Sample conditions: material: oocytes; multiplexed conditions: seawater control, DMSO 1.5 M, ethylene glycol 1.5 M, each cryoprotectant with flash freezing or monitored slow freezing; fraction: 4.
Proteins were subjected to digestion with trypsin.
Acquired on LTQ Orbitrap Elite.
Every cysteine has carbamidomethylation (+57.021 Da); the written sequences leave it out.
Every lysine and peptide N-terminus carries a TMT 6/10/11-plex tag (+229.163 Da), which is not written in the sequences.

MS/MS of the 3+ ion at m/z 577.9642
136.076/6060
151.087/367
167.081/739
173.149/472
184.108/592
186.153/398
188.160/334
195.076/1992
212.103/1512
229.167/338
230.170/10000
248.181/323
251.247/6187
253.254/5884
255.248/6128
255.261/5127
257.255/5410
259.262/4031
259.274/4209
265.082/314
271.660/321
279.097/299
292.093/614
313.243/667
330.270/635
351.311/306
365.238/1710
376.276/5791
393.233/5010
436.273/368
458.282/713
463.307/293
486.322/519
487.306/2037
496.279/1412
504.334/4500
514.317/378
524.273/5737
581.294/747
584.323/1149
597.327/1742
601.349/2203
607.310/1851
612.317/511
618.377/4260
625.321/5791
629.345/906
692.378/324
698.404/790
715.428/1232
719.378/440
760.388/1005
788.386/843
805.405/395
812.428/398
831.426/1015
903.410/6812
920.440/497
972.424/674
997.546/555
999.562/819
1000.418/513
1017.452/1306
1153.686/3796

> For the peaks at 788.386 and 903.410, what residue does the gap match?
A difference of 115.024 is observed; it matches aspartate (D), residue mass 115.027.

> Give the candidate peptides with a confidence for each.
{"YMTYDNPNQK": "99%"}

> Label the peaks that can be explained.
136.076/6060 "imm Y"
151.087/367 "n/a"
167.081/739 "n/a"
173.149/472 "n/a"
184.108/592 "NP-CO internal"
186.153/398 "n/a"
188.160/334 "n/a"
195.076/1992 "n/a"
212.103/1512 "NP internal"
229.167/338 "n/a"
230.170/10000 "cleaved tag"
248.181/323 "n/a"
251.247/6187 "n/a"
253.254/5884 "n/a"
255.248/6128 "n/a"
255.261/5127 "n/a"
257.255/5410 "n/a"
259.262/4031 "n/a"
259.274/4209 "n/a"
265.082/314 "n/a"
271.660/321 "n/a"
279.097/299 "YD internal"
292.093/614 "n/a"
313.243/667 "n/a"
330.270/635 "n/a"
351.311/306 "n/a"
365.238/1710 "a1"
376.276/5791 "y1"
393.233/5010 "b1"
436.273/368 "n/a"
458.282/713 "n/a"
463.307/293 "n/a"
486.322/519 "y2-H2O"
487.306/2037 "y2-NH3"
496.279/1412 "a2"
504.334/4500 "y2"
514.317/378 "n/a"
524.273/5737 "b2"
581.294/747 "n/a"
584.323/1149 "n/a"
597.327/1742 "a3"
601.349/2203 "y3-NH3"
607.310/1851 "b3-H2O"
612.317/511 "n/a"
618.377/4260 "y3"
625.321/5791 "b3"
629.345/906 "n/a"
692.378/324 "n/a"
698.404/790 "y4-NH3"
715.428/1232 "y4"
719.378/440 "n/a"
760.388/1005 "a4"
788.386/843 "b4"
805.405/395 "n/a"
812.428/398 "n/a"
831.426/1015 "n/a"
903.410/6812 "b5"
920.440/497 "n/a"
972.424/674 "n/a"
997.546/555 "n/a"
999.562/819 "n/a"
1000.418/513 "b6-NH3"
1017.452/1306 "b6"
1153.686/3796 "n/a"

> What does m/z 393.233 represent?
m/z 393.233 = b1; the first residue (Y), charge 1+.

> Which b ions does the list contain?
b1, b2, b3, b4, b5 and b6.

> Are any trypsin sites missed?
It has none.